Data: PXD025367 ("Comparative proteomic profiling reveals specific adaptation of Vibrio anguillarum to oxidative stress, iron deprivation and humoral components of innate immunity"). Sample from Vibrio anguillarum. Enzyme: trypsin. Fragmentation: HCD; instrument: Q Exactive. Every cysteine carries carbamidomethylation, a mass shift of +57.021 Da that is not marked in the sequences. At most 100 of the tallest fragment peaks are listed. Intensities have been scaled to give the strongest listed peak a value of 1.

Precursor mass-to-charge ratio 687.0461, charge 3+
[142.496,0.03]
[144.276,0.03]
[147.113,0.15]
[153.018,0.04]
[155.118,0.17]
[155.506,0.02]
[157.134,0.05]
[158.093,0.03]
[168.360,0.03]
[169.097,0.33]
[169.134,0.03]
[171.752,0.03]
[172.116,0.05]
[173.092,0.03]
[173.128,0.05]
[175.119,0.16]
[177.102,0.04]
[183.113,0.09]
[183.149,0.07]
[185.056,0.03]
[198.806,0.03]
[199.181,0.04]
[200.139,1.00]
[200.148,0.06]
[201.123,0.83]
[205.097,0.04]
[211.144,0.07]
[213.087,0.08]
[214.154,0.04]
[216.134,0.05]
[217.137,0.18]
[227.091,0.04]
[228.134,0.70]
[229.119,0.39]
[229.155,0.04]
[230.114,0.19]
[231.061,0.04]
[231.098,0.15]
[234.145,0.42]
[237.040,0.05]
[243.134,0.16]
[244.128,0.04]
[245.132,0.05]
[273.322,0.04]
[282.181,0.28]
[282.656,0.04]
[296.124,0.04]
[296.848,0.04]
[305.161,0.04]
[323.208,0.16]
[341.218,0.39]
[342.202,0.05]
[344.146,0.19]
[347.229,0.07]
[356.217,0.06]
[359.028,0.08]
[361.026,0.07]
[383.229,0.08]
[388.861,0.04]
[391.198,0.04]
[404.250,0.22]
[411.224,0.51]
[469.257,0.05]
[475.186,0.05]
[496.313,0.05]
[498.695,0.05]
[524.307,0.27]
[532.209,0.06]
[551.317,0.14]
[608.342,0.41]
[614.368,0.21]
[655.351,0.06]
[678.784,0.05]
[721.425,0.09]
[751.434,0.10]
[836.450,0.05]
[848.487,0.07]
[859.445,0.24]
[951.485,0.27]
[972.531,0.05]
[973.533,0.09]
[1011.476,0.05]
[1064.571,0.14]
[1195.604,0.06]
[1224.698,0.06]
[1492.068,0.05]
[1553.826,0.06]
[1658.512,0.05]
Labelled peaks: 147.11 -> y1 +K; 234.15 -> y2 +S; 347.23 -> y3 +L; 404.25 -> y4 +G; 551.32 -> y5 +F; 608.34 -> y6 +G; 721.43 -> y7 +L; 836.45 -> y8 +D; 951.49 -> y9 +D; 1064.57 -> y10 +L; 1195.60 -> y11 +M; 228.13 -> b2 +NL; 341.22 -> b3 +I; 751.43 -> b7; 216.13 -> y2-H2O; 323.21 -> b3-H2O; 200.14 -> a2; 282.18 -> int. IPA; 356.22 -> int. LEI; 411.22 -> int. PALE; 475.19 -> int. MLDD; 524.31 -> int. PALEI; 655.35 -> int. PALEIM
Best candidate: NLIPALEIMLDDLGFGLSK
Chance of being right: 0.99
Calculated monoisotopic mass: 2058.1071 Da
Bond coverage: 14 of 18
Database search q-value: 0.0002
From protein: Dual-specificity RNA methyltransferase RlmN (rlmN, A0A191W216)
Location: 176-194
Protein's organism: Vibrio anguillarum
Probable second peptide in the scan: DLDPDTAM[+15.9949]VLINYIFFR, 3+, precursor 687.02. Ions: 175.12 -> y1; 229.12 -> b2; 344.15 -> b3; 469.26 -> y3; 859.45 -> y6; 972.53 -> y7